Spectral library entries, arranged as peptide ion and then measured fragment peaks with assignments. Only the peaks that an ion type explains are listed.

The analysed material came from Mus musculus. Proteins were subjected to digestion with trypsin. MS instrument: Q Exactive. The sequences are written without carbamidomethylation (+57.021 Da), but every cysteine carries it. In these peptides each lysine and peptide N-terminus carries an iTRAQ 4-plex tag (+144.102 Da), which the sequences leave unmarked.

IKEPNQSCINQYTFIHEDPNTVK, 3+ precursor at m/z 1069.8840
110.071 <162> immonium H, 120.081 <57> immonium F,
133.043 <45> immonium C(cam), 136.075 <49> immonium Y,
145.108 <159> tag ion, 212.103 <66> int(PN),
243.108 <120> int(NQ), 251.150 <52> int(IH),
258.193 <44> b1, 267.108 <82> int(HE),
291.214 <481> y1, 313.151 <66> int(PNT),
330.220 <58> b3++, 340.161 <59> int(PNQ),
364.125 <69> int(HED-H2O), 382.135 <207> int(HED),
390.283 <186> y2, 402.248 <82> int(KE),
435.766 <48> b5++, 491.330 <108> y3,
499.798 <181> b6++, 502.397 <49> a2,
530.390 <199> b2, 534.310 <92> b7-H2O++,
542.282 <81> y8++, 543.315 <98> b7++,
605.374 <50> y4, 614.320 <126> b8-H2O++,
623.327 <141> b8++, 631.438 <108> a3,
659.433 <409> b3, 684.418 <81> y5-H2O,
685.404 <76> y5-NH3, 702.427 <1000> y5,
736.891 <154> b10++, 792.410 <52> b11-NH3++,
800.920 <118> b11++, 817.453 <118> y6,
870.534 <123> b5, 946.495 <115> y7,
1067.613 <48> b7-H2O, 1083.553 <163> y8,
1085.620 <60> b7, 1472.765 <45> b10
Certainty: firm

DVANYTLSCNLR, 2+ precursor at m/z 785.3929
112.087 <37> immonium R-NH3, 133.043 <36> immonium C(cam),
136.076 <75> immonium Y, 145.109 <67> tag ion,
158.092 <128> y1-NH3, 175.119 <505> y1,
186.087 <32> int(AN), 248.070 <64> int(SC),
260.136 <1000> b1, 271.176 <39> y2-NH3,
275.080 <58> int(CN), 278.113 <41> int(NY),
288.203 <62> y2, 331.209 <185> a2,
359.205 <355> b2, 361.151 <52> int(LSC),
362.112 <49> int(SCN), 385.219 <77> y3-NH3,
388.165 <30> int(CNL), 402.246 <103> y3,
430.242 <243> b3, 475.194 <35> int(LSCN),
516.290 <54> a4, 544.285 <319> b4,
545.249 <34> y4-NH3, 562.278 <59> y4,
632.280 <40> y5-NH3, 649.307 <137> y5,
707.348 <73> b5, 762.393 <165> y6,
790.388 <58> b6-H2O, 863.440 <265> y7,
1026.505 <216> y8, 1123.520 <61> y9-NH3,
1140.546 <256> y9, 1151.512 <37> b9-NH3,
1211.583 <234> y10, 1310.652 <129> y11
Certainty: firm